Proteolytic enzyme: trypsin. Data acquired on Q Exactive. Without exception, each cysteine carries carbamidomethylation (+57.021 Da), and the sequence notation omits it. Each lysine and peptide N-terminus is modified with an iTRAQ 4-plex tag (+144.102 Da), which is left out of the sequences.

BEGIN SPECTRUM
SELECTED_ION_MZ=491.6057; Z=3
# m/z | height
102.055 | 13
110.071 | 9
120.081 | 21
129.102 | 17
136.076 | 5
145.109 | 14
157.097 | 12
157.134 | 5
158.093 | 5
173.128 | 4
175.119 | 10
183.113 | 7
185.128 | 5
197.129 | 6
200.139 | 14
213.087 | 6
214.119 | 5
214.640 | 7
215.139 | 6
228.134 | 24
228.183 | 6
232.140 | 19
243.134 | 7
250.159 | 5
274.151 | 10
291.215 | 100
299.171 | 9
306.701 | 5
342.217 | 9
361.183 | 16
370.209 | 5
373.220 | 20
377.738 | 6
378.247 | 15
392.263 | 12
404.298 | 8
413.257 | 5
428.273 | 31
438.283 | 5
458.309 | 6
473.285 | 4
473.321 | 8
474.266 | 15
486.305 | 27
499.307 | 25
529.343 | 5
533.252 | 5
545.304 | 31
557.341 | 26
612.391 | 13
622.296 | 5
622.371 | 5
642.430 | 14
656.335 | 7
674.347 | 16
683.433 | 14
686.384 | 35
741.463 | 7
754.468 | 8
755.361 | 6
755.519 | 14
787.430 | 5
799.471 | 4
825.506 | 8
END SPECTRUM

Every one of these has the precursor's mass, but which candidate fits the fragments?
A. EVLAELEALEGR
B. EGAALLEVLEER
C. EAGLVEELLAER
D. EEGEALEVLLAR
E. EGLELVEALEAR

Answer: A, EVLAELEALEGR.

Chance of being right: 99%
Fragment annotation:
  102.055 E immonium
  145.109 intact tag
  158.093 y1-NH3
  175.119 y1
  232.140 y2
  274.151 b1
  361.183 y3
  373.220 b2
  458.309 a3
  474.266 y4
  486.305 b3
  529.343 a4
  545.304 y5
  557.341 b4
  656.335 y6-H2O
  674.347 y6
  686.384 b5
  787.430 y7
  799.471 b6